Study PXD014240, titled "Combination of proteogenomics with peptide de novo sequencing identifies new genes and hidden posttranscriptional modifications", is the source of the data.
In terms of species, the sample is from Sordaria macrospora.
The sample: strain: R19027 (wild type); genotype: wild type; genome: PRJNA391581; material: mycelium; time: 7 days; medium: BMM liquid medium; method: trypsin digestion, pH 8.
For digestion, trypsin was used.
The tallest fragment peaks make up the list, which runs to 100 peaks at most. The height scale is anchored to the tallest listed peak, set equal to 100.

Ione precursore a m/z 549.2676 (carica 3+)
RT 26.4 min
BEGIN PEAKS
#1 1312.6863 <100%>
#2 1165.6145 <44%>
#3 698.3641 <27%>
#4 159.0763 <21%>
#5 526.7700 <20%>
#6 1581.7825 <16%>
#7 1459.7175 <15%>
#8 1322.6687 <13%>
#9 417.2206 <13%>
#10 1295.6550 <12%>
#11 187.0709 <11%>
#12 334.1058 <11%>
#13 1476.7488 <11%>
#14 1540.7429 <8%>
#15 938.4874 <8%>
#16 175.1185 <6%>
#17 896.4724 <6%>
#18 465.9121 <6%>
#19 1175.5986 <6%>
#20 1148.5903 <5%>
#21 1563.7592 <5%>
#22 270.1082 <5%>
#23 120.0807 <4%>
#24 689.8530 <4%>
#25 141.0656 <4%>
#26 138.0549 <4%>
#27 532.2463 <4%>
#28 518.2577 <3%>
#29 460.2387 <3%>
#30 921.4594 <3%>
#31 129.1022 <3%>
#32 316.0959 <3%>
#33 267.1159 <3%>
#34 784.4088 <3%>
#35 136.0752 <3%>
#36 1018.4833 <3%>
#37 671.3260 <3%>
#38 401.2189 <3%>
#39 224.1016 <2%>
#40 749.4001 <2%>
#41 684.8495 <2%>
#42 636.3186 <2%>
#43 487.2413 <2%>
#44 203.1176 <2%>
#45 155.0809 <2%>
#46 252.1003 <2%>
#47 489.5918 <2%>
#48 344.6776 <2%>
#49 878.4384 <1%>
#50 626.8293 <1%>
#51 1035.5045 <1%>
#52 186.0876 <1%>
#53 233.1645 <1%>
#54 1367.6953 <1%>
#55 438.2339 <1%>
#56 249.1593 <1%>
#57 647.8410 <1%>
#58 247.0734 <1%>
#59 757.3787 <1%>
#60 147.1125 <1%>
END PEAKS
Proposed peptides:
* DAM[Oxidation]FLNHIRDQNR | 99%
Elemental formula: C68H108N24O22S | Error: +1.2 ppm | Share of listed intensity explained: 67% | From protein: Nucleoporin-interacting protein NIC96 (SMACR_02409, A0A8S8ZKL7) | Protein positions: 1015-1027
Explained peaks: 175.12 y(1) | 417.22 y(3) | 532.25 y(4) | 344.68 y(5)^2+ | 401.22 y(6)^2+ | 938.49 y(7) | 526.77 y(8)^2+ | 1165.61 y(9) | 1312.69 y(10) | 438.23 y(10)^3+ | 1459.72 y(11) | 487.24 y(11)^3+ | 187.07 b(2) | 334.11 b(3) | 671.33 y(5)-17 | 784.41 y(6)-17 | 921.46 y(7)-17 | 1035.50 y(8)-17 | 518.26 y(8)-17^2+ | 1148.59 y(9)-17 | 1295.66 y(10)-17 | 647.84 y(10)-18^2+ | 270.11 b(3)-64 | 316.10 b(3)-18 | 159.08 a(2) | 120.08 immonium F